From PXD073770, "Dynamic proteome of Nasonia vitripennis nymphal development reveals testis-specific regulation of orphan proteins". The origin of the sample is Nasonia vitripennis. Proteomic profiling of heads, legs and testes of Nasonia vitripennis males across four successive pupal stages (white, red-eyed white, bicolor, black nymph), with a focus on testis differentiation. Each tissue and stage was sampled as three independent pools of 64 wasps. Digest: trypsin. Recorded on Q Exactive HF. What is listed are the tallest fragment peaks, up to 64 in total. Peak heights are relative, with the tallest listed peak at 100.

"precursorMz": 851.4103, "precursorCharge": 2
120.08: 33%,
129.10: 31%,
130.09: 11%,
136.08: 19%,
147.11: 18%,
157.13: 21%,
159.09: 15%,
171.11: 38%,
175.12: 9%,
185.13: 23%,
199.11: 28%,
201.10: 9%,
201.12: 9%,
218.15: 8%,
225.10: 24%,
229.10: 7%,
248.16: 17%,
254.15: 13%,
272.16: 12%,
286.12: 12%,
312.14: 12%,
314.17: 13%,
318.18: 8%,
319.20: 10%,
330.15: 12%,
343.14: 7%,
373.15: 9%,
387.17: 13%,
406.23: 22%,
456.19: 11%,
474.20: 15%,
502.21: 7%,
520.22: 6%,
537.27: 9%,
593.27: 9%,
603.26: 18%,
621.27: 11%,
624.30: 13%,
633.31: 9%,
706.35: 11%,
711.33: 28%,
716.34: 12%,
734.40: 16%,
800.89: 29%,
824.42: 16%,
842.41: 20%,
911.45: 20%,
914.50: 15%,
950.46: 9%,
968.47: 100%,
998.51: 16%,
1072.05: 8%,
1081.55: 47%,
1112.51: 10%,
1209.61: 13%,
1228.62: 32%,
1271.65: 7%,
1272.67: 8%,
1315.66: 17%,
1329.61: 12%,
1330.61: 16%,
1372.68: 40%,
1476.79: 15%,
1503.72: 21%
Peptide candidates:
1. TPMGSFLGSLSSMSATK	99%
Chemical formula: C72H120N18O25S2 | Theoretical neutral mass: 1700.8113 Da | Error: -3.1 ppm | Matched intensity: 70% | Taxon: Nasonia vitripennis
Ion assignments: 147.11 -> y1 | 248.16 -> y2 | 319.20 -> y3 | 406.23 -> y4 | 537.27 -> y5 | 624.30 -> y6 | 711.33 -> y7 | 824.42 -> y8 | 911.45 -> y9 | 968.47 -> y10 | 1081.55 -> y11 | 1228.62 -> y12 | 1315.66 -> y13 | 1372.68 -> y14 | 1503.72 -> y15 | 800.89 -> y16++ | 199.11 -> b2 | 330.15 -> b3 | 387.17 -> b4 | 474.20 -> b5 | 621.27 -> b6 | 129.10 -> y1-H2O | 130.09 -> y1-NH3 | 950.46 -> y10-H2O | 312.14 -> b3-H2O | 456.19 -> b5-H2O | 603.26 -> b6-H2O | 716.34 -> b7-H2O | 171.11 -> a2 | 593.27 -> a6 | 842.41 -> precursor-H2O++ | 201.12 -> internal SL | 286.12 -> internal PMG | 318.18 -> internal FLG | 373.15 -> internal PMGS | 520.22 -> internal PMGSF | 633.31 -> internal PMGSFL | 120.08 -> Imm-F